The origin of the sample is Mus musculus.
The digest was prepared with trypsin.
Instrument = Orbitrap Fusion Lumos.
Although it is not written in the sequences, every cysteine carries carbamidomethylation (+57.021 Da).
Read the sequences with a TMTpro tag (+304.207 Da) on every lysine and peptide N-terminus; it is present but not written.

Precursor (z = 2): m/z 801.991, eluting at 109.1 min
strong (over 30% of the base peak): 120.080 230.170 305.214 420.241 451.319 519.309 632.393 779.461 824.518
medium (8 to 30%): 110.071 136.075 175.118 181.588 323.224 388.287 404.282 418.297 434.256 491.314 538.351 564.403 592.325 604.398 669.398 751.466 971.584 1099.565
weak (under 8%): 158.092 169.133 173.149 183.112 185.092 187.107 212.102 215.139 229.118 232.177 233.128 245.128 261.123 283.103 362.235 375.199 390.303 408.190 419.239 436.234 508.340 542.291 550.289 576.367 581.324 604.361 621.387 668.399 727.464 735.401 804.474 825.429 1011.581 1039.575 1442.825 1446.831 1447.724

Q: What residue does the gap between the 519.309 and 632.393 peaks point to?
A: The gap is 113.084, which matches leucine or isoleucine (L/I), residue mass 113.084.

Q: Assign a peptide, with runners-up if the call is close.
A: DVLFPYIK - 99%

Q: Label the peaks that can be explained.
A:
451.32: y1+ +K
564.40: y2+ +I
727.46: y3+ +Y
824.52: y4+ +P
971.58: y5+ +F
420.24: b1+ +D
519.31: b2+ +V
632.39: b3+ +L
779.46: b4+ +F
1039.58: b6+ +PY
491.31: a2+
604.40: a3+
751.47: a4+
1011.58: a6+
233.13: internal-PY-CO
245.13: internal-FP
261.12: internal-PY
408.19: internal-FPY
120.08: immonium F
136.08: immonium Y
305.21: cleaved tag

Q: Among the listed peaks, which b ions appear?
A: b1, b2, b3, b4 and b6.